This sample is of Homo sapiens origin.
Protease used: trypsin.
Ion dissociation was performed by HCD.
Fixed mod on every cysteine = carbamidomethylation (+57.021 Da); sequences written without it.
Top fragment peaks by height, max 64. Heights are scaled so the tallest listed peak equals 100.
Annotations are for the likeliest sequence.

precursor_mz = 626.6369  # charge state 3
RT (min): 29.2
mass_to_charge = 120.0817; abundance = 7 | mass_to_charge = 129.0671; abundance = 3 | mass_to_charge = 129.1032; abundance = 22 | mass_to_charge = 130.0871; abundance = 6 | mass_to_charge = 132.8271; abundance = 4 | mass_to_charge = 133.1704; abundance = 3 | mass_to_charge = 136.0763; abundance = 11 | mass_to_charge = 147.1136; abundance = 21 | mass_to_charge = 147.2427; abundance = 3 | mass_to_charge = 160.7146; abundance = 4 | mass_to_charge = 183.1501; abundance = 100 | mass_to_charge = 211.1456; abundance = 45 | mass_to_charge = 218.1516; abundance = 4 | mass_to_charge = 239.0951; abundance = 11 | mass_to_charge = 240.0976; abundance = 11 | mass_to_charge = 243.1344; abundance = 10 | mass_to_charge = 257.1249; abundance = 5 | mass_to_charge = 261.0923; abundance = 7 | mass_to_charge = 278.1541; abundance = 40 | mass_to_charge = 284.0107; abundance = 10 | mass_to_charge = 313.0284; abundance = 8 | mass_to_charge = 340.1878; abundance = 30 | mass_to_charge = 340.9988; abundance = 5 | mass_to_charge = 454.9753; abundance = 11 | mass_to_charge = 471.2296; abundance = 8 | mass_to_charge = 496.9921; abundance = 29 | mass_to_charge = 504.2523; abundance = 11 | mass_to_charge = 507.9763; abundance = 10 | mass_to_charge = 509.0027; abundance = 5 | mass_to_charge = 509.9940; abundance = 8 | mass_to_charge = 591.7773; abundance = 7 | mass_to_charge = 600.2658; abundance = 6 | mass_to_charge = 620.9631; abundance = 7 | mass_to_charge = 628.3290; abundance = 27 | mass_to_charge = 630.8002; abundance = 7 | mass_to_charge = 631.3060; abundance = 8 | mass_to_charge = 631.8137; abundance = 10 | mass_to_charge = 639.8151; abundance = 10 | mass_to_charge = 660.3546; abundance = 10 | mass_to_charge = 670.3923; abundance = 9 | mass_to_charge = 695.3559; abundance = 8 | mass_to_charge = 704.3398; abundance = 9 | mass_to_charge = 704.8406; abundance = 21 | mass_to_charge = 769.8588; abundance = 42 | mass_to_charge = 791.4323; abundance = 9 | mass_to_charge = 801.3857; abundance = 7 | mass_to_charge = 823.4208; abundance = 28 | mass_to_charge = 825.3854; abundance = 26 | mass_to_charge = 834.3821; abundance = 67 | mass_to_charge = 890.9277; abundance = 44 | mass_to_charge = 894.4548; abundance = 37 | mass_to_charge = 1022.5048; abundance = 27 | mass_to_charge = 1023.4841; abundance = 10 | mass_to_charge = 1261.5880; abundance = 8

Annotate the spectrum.
a2 at 183.15, y13^2+ at 834.38, b2 at 211.15, y14^2+ at 890.93, y12^2+ at 769.86, y2 at 278.15, y7 at 894.45, b3 at 340.19, y6 at 823.42, y8 at 1022.50, y13-18^2+ at 825.39, y1-18 at 129.10, y1 at 147.11, y4 at 504.25, immonium Y at 136.08, y10^2+ at 639.82, y5 at 660.35, internal-LE at 243.13, y10-17^2+ isotope at 631.81, y11^2+ at 704.34, b4 at 471.23, y10-17 at 1261.59, y10-17^2+ at 631.31, internal-EM at 261.09, p-17^3+ at 620.96, y1-17 at 130.09, b5 at 600.27, internal-QQ at 257.12

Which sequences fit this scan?
PLEMEQQQAYRPEMK (99%)

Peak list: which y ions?
y1, y2, y4, y5, y6, y7, y8, y10, y11, y12, y13 and y14.

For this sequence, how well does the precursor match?
Error +4.1 ppm vs. calculated m/z 626.6343.